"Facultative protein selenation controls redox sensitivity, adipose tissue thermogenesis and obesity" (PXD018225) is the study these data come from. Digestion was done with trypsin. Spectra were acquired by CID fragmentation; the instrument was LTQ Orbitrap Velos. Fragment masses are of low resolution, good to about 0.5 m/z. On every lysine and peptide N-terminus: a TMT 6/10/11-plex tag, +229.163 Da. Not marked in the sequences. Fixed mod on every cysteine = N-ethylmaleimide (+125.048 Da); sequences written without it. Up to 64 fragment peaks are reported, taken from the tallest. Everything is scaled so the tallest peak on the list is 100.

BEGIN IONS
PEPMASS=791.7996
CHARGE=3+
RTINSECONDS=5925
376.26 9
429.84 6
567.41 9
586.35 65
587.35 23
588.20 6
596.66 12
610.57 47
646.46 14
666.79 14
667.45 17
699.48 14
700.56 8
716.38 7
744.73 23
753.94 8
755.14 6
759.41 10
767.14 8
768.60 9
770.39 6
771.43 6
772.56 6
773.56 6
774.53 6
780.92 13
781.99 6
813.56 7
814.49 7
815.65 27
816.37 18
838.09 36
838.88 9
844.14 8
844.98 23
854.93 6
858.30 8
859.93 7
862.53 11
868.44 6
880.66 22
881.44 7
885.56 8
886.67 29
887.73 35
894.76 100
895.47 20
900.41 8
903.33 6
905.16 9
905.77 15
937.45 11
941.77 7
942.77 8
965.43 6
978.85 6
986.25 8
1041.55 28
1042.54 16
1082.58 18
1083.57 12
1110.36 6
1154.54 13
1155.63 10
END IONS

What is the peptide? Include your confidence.
* NQLSTLPVHLCNLPLK, probability 99%

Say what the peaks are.
y3 (586.35), b9^2+ (610.57), b12^2+ (838.09), y6 (1041.55), y3 iso1 (587.35), y10^2+ (744.73), y13^2+ (895.47), b8 (1082.58), y6 iso1 (1042.54), b10^2+ (666.79), y8^2+ (646.46), y4 (699.48), y7 (1154.54), b11^2+ (780.92), b8 iso1 (1083.57), y7 iso1 (1155.63), y1 (376.26), b13-H2O^2+ (885.56), y4 iso1 (700.56), y5 (813.56), b6-H2O (868.44), b7-H2O (965.43)